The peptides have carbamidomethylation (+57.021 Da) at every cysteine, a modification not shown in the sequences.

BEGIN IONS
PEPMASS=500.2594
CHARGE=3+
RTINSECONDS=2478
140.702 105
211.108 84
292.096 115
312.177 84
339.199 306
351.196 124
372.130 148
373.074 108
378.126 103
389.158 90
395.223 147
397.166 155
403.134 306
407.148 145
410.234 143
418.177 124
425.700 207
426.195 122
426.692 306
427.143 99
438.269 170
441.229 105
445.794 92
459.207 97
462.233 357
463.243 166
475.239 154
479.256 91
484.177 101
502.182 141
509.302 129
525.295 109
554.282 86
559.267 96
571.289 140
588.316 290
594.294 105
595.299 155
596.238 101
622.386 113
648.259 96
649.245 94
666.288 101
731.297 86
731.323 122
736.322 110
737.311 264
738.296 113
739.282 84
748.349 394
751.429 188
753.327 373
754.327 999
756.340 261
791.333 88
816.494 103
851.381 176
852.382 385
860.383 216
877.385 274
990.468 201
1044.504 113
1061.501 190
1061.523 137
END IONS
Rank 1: PLQVALECLYHR
Confidence in the match: near certain, 99%
Also possible: none in contention
Modifications: only the fixed ones; Theoretical neutral mass: 1497.7762 Da; Precursor mass error: -13.2 ppm; Share of listed intensity explained: 28%; Measured neutral mass: 1497.756 Da; Termini: one end was not made by the enzyme; Order not fixed by the main ion series: P1-Q3, H11-R12
Peak identities: 312.18 y2, 339.20 b3, 438.27 b4, 475.24 y3, 509.30 b5, 571.29 y4-NH3, 588.32 y4, 622.39 b6, 731.32 y5-NH3, 748.35 y5, 751.43 b7, 860.38 y6-NH3, 877.39 y6, 990.47 y7, 1044.50 y8-NH3, 1061.52 y8

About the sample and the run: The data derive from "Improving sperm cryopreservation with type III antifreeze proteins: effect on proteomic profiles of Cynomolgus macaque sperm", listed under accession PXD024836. The sample: organism: Macaca fascicularis; material: sperm. Proteolytic enzyme: trypsin. The instrument was timsTOF Pro.